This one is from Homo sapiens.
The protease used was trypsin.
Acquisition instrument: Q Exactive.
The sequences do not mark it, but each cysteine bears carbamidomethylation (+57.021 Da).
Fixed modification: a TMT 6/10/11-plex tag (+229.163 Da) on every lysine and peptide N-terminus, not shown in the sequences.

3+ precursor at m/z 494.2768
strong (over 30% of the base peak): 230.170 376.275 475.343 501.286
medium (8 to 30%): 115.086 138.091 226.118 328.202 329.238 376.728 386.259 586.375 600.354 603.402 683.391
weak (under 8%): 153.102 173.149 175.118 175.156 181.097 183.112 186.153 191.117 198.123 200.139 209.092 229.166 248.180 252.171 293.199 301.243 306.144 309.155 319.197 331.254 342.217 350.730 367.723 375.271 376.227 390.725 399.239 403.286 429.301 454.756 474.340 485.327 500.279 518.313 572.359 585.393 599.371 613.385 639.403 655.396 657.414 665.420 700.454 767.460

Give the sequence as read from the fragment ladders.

Given a precursor m/z of 494.2768 and a charge of 3+, the neutral mass equals 1479.809 Da.

y ions read from the C-terminal end; the starting point is water plus a proton (19.018):
y1 376.275: +357.257 = K(+229.16)
y2 475.343: +99.068 = V
y3 603.402: +128.059 = Q
y4 700.454: +97.052 = P
Last y -> MH+ (whole peptide): 780.36 = a stretch of undetermined residues

For the b series, read from the N-terminus and start from a proton (1.007):
b1 329.238: +328.231 = V with the terminal +229.16
b2 386.259: +57.021 = G
b3 501.286: +115.027 = D
b4 600.354: +99.068 = V

Given the precursor mass, the b ion at 600.354 and the y ion at 700.454 break bonds that are 181.02 apart: T(+79.97)

Sequence matched: VGDVT(ph)PQVK (theoretical mass 1479.810 Da).

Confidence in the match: 99%
Labelled peaks:
198.123 → internal-PQ-28
226.118 → internal-PQ
230.170 → intact tag
301.243 → a1
329.238 → b1
342.217 → y4-17^2
350.730 → y4^2
376.275 → y1
386.259 → b2
475.343 → y2
501.286 → b3
572.359 → a4
585.393 → y3-18
586.375 → y3-17
600.354 → b4
603.402 → y3
683.391 → b5-98
700.454 → y4